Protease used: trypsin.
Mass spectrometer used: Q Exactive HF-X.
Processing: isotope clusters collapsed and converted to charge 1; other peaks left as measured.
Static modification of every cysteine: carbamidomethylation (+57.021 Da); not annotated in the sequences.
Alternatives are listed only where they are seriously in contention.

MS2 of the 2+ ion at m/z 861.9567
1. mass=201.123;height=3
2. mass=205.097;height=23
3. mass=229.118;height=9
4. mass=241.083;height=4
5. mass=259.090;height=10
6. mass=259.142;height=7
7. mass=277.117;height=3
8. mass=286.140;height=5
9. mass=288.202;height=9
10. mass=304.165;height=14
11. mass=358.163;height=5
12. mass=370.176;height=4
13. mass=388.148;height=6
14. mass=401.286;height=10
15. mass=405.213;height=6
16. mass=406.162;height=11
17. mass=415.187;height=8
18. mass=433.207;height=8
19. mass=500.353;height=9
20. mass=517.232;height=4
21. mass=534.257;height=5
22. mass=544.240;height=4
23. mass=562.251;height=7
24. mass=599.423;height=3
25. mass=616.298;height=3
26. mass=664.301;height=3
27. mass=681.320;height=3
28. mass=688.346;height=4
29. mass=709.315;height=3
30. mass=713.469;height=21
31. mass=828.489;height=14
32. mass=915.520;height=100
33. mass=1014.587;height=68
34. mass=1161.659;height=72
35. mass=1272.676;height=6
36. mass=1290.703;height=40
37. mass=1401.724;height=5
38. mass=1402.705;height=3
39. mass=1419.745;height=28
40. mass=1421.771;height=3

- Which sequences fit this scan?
  FGVEEFVSDNVVILR, probability 99%

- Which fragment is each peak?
  915.520 y_8
1161.659 y_10
1014.587 y_9
1290.703 y_11
1419.745 y_12
205.097 b_2
713.469 y_6
828.489 y_7
304.165 b_3
406.162 internal-EEF
259.090 internal-EE
401.286 y_3
229.118 internal-VE
500.353 y_4
288.202 y_2
433.207 b_4
562.251 b_5
405.213 a_4
388.148 internal-EEF-H2O
534.257 a_5
358.163 internal-VEE
286.140 internal-GVE
1401.724 y_12-H2O
241.083 internal-EE-H2O
544.240 b_5-H2O
201.123 internal-VE-CO
1402.705 y_12-NH3
709.315 b_6
599.423 y_5
681.320 a_6
277.117 internal-EF

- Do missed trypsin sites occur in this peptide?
  Missed cleavages: none.